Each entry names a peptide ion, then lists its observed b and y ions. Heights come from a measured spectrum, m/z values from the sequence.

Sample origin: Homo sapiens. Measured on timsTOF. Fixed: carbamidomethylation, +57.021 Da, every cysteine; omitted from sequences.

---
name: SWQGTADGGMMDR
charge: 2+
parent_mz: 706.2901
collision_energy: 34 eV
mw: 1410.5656
mz_array: [274.119, 290.146, 402.177, 421.186, 459.199, 552.227, 560.246, 609.248, 631.283, 666.270, 746.310, 781.297, 803.332, 852.334, 860.353, 953.382, 1010.403, 1122.434, 1138.462, 1324.541]
intensity_array: [46, 6, 22, 39, 18, 34, 14, 14, 11, 32, 27, 50, 11, 32, 11, 34, 100, 17, 19, 6]
label: ["b2", "y2", "b3", "y3", "b4", "y4", "b5", "y5", "b6", "y6", "b7", "y7", "b8", "y8", "b9", "y9", "y10", "b11", "y11", "y12"]

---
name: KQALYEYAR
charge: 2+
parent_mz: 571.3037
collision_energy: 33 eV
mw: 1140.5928
mz_array: [257.161, 409.219, 441.282, 538.262, 701.325, 814.409, 885.446, 896.451, 1013.505]
intensity_array: [50, 58, 78, 61, 75, 78, 100, 42, 46]
label: ["b2", "y3", "b4", "y4", "y5", "y6", "y7", "b7", "y8"]

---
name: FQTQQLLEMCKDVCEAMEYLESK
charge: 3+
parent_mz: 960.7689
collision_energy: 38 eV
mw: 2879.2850
mz_array: [276.134, 377.182, 476.271, 505.241, 633.299, 639.335, 746.383, 761.855, 768.377, 811.389, 859.467, 881.378, 891.405, 899.418, 946.898, 955.926, 970.455, 988.510, 991.444, 1011.420, 1056.965, 1067.962, 1099.498, 1121.486, 1124.504, 1188.533, 1203.018, 1252.562, 1259.528, 1259.560, 1303.086, 1324.081, 1407.676]
intensity_array: [36, 100, 13, 18, 41, 36, 18, 54, 36, 36, 21, 25, 33, 32, 23, 53, 13, 45, 28, 14, 28, 33, 16, 24, 25, 18, 41, 24, 11, 17, 17, 36, 16]
label: ["b2", "b3", "y4", "b4", "b5", "y5", "b6", "b12++", "y6", "b13++", "b7", "y14++", "b14++", "y7", "y15++", "b15++", "y8", "b8", "b16++", "y16++", "b17++", "y17++", "y9", "b18++", "y18++", "y19++", "b19++", "y20++", "y10", "b20++", "y21++", "b21++", "b11"]

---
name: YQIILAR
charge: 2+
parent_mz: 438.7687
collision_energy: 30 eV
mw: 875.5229
mz_array: [359.240, 405.213, 472.324, 518.297, 631.381, 702.419, 713.467]
intensity_array: [6, 15, 36, 7, 8, 11, 100]
label: ["y3", "b3", "y4", "b4", "b5", "b6", "y6"]

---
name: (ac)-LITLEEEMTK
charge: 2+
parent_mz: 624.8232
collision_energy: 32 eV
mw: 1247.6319
mz_array: [248.160, 269.186, 370.234, 379.201, 508.244, 637.286, 741.403, 766.329, 879.413, 980.461, 1093.545]
intensity_array: [56, 38, 34, 36, 27, 41, 39, 61, 29, 100, 22]
label: ["y2", "b2", "b3", "y3", "y4", "y5", "b6", "y6", "y7", "y8", "y9"]

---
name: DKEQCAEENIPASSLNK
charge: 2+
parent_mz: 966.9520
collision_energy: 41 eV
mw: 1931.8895
mz_array: [373.172, 461.272, 501.230, 548.304, 716.394, 943.521, 1217.510, 1272.643, 1314.563]
intensity_array: [85, 62, 72, 75, 100, 44, 57, 50, 28]
label: ["b3", "y4", "b4", "y5", "y7", "y9", "b10", "y12", "b11"]